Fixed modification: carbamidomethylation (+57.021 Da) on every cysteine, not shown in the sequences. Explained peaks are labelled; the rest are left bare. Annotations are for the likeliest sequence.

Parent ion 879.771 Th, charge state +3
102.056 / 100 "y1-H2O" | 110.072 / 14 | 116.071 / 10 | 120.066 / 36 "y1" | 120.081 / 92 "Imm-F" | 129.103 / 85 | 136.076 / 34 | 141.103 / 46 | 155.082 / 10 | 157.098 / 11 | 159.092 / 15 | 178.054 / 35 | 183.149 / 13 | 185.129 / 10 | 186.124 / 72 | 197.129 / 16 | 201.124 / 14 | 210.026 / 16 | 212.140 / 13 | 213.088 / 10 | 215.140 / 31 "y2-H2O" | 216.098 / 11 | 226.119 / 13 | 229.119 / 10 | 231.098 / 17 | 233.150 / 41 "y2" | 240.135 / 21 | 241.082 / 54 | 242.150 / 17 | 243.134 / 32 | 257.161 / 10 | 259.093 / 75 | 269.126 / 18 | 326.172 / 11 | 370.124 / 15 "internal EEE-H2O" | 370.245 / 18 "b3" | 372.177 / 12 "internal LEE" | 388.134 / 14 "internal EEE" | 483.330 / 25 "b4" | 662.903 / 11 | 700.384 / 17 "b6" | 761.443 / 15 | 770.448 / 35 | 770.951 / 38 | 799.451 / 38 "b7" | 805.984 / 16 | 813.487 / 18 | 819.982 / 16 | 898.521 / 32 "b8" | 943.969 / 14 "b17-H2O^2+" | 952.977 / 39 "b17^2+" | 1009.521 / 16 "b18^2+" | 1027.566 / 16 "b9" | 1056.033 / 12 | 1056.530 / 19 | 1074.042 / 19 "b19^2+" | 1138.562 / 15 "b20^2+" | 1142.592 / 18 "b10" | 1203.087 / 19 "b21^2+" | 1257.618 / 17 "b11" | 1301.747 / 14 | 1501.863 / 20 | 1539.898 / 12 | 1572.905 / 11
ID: KLQIGCVVEDDKVGTDFLEEEIT
Assignment confidence: 98%
Calculated monoisotopic mass: 2636.2891 Da; Cleavages seen: 14 of 22; Measured neutral mass: 2636.291 Da

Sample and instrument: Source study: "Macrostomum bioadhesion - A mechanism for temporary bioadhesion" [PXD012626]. Sample source (organism): Macrostomum lignano. Experimental condition: strain: DV1; material: tail tissue; extract: deglycosylated. Protein digestion was performed with Lys-N. MS2 spectra: HCD, acquired on Q Exactive.